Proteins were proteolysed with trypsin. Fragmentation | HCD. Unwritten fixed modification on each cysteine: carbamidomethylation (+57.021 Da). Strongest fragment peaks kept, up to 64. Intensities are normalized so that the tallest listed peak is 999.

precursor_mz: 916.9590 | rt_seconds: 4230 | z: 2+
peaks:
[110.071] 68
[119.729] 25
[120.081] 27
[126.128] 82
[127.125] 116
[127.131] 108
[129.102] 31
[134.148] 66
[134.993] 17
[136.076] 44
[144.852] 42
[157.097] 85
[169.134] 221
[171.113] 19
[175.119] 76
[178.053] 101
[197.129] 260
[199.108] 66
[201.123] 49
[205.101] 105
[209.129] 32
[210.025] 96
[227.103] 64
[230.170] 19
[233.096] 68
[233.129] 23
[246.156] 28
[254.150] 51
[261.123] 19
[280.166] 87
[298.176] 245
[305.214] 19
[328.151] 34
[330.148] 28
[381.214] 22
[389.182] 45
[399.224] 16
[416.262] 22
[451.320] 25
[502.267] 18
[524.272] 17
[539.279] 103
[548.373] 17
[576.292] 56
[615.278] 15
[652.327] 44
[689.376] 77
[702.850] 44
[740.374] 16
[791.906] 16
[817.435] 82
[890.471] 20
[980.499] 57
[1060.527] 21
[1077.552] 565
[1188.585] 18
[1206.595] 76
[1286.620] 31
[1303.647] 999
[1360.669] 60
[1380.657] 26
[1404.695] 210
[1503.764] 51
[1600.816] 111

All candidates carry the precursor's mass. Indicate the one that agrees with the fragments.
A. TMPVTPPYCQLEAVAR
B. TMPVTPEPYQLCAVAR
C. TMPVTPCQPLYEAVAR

Answer: B
For the b and y ions, the match counts are 12 for A, 18 for B and 12 for C.

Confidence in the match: confident, 99%
Peak labels: imm(Y) (136.076) | internal PV-CO (169.134) | internal AV (171.113) | y_1 (175.119) | internal PV (197.129) | internal TP (199.108) | internal VT (201.123) | a_2 (205.101) | internal PE (227.103) | b_2 (233.096) | internal PY-CO (233.129) | y_2 (246.156) | internal PY (261.123) | internal PVT-H2O (280.166) | internal PVT (298.176) | internal TPE (328.151) | b_3 (330.148) | internal PYQ (389.182) | y_4 (416.262) | internal PYQL (502.267) | internal PVTPE (524.272) | y_9²⁺ (539.279) | y_5 (576.292) | internal PEPYQ (615.278) | y_11²⁺ (652.327) | y_6 (689.376) | y_12²⁺ (702.850) | y_14-H2O²⁺ (791.906) | y_7 (817.435) | y_8 (980.499) | y_9-NH3 (1060.527) | y_9 (1077.552) | y_10-H2O (1188.585) | y_10 (1206.595) | y_11-NH3 (1286.620) | y_11 (1303.647) | y_12 (1404.695) | y_13 (1503.764) | y_14 (1600.816)